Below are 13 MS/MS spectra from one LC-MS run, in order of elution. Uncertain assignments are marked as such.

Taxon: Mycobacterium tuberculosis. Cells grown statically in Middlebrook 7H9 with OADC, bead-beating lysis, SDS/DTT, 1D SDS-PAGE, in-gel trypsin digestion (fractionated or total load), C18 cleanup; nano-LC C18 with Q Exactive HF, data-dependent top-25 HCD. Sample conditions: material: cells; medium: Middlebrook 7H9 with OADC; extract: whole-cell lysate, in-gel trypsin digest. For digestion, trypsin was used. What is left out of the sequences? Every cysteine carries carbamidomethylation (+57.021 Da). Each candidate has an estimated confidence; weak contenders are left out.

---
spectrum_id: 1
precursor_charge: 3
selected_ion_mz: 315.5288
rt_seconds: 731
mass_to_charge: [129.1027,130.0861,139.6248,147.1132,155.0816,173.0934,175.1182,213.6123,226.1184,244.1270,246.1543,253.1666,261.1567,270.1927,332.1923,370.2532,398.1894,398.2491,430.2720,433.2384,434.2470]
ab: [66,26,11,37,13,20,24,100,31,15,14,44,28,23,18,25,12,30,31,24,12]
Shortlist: unidentified

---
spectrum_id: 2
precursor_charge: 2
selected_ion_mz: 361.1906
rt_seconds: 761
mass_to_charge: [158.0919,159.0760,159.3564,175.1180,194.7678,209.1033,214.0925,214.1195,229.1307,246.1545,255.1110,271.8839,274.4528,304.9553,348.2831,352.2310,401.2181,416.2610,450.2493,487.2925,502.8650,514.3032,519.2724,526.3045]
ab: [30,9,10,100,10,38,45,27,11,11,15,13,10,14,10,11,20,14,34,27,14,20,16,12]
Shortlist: unassigned

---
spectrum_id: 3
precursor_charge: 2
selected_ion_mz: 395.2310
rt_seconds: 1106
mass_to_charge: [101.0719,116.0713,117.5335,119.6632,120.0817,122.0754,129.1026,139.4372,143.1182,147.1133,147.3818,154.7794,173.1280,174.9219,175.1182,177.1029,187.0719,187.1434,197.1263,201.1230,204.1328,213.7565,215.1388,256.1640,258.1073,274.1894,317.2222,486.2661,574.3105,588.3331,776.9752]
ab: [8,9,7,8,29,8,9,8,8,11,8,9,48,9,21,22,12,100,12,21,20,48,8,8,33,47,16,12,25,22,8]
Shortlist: none found

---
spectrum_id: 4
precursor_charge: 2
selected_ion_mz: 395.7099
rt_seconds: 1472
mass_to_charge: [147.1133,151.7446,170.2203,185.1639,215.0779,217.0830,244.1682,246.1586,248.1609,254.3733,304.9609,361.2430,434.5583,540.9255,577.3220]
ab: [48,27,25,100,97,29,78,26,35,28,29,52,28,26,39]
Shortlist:
  MADPKTK - unlikely
Peaks accounted for:
147.1133 y1+
248.1609 y2+

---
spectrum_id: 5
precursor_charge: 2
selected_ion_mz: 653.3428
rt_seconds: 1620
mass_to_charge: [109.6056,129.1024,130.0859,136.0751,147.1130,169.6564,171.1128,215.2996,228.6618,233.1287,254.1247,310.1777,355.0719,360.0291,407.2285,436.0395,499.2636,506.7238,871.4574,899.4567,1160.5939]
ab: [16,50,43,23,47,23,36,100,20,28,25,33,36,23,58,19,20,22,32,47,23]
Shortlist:
  NRLDLEGTPYK - probable
Peaks accounted for:
129.1024 y1-H2O+
130.0859 y1-NH3+
136.0751 imm Y
147.1130 y1+
254.1247 b2-NH3+
310.1777 y2+
407.2285 y3+
499.2636 b4+
899.4567 b8+

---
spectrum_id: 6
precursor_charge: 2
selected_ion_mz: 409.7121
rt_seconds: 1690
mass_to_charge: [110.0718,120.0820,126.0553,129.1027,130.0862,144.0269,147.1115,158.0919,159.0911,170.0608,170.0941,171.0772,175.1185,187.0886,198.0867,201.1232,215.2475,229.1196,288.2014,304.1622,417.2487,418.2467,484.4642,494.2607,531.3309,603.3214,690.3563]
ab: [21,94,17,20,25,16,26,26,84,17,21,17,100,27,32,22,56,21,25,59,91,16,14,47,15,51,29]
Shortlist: no peptide assigned

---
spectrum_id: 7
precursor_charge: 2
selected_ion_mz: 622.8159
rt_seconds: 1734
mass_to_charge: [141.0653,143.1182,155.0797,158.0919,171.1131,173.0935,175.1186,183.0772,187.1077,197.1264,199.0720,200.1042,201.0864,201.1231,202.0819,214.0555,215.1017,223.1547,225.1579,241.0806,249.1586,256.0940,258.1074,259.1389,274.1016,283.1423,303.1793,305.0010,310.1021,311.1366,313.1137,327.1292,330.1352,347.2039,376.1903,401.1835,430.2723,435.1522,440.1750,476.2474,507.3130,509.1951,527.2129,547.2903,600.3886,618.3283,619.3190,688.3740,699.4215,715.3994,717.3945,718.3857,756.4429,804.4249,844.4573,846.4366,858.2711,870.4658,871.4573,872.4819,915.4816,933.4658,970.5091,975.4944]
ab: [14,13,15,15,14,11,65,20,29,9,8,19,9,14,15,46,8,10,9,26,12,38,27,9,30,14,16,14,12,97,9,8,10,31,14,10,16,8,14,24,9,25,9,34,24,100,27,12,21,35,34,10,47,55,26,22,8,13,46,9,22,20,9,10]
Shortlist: not identified

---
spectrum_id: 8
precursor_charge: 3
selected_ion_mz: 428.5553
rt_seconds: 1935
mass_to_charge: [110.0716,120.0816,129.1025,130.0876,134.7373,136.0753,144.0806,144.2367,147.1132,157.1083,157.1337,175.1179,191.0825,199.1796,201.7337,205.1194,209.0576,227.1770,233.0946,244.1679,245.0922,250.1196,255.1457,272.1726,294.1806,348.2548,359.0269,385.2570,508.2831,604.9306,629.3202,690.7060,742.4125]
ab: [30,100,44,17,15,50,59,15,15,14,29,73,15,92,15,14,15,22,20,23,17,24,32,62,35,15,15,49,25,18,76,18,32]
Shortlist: no peptide assigned

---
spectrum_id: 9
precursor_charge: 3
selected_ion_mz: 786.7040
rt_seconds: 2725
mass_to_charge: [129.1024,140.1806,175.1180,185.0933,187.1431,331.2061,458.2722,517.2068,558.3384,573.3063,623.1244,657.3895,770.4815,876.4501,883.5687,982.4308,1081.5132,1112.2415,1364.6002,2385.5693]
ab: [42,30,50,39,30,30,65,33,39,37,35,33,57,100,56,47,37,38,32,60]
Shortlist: no confident match

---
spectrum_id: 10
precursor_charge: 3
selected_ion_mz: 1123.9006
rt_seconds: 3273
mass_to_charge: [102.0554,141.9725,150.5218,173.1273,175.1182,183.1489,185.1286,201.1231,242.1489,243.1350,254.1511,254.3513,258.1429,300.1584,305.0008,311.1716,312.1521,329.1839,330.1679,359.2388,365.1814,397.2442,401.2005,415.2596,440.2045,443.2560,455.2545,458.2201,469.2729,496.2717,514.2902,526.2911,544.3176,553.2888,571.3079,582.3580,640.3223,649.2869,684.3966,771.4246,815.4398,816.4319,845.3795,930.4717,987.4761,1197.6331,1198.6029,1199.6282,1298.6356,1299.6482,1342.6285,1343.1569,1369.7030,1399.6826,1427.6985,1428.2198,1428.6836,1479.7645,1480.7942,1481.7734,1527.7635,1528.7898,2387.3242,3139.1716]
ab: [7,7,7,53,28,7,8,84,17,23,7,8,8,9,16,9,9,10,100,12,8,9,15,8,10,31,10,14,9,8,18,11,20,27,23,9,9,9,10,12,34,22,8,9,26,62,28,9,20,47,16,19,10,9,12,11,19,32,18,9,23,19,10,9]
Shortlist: not identified

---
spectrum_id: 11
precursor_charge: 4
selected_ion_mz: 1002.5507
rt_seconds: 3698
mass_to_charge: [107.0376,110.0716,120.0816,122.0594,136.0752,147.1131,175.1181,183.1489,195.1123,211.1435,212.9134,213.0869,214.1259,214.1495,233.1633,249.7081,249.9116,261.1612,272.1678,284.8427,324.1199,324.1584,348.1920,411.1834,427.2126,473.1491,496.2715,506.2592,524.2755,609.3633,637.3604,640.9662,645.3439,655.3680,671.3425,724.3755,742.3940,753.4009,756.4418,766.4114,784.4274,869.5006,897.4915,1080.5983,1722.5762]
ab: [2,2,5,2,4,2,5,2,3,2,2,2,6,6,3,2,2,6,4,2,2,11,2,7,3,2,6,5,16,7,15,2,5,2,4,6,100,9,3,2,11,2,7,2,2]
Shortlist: unassigned

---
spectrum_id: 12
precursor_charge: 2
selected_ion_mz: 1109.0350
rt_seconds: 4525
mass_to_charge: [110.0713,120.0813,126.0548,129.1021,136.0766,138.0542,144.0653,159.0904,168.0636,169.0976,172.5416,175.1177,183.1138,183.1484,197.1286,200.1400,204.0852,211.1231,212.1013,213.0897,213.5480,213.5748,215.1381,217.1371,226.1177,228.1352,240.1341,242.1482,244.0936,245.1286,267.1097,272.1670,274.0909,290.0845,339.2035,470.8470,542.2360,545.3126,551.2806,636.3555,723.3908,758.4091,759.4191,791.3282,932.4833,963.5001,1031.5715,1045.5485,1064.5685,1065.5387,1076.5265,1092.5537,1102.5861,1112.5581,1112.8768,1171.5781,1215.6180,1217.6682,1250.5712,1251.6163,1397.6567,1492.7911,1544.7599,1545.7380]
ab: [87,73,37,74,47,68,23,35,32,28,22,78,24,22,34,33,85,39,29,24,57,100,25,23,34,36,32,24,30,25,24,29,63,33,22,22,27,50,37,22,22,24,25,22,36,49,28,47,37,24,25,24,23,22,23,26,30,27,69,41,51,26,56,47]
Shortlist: unassigned

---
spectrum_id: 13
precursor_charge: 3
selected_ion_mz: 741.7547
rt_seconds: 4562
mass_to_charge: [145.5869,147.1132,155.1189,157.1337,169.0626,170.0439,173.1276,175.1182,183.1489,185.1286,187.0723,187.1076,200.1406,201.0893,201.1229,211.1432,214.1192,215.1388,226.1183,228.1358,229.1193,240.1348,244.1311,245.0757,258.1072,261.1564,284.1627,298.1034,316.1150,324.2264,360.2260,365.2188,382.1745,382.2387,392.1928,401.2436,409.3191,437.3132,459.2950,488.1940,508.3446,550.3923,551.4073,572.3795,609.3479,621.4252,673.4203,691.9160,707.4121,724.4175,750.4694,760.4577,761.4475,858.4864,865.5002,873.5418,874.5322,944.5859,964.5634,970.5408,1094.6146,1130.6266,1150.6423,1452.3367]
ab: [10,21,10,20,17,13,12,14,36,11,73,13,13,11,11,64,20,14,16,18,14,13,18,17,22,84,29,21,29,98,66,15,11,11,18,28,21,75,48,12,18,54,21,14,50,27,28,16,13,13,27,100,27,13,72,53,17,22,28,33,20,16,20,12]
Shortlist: unassigned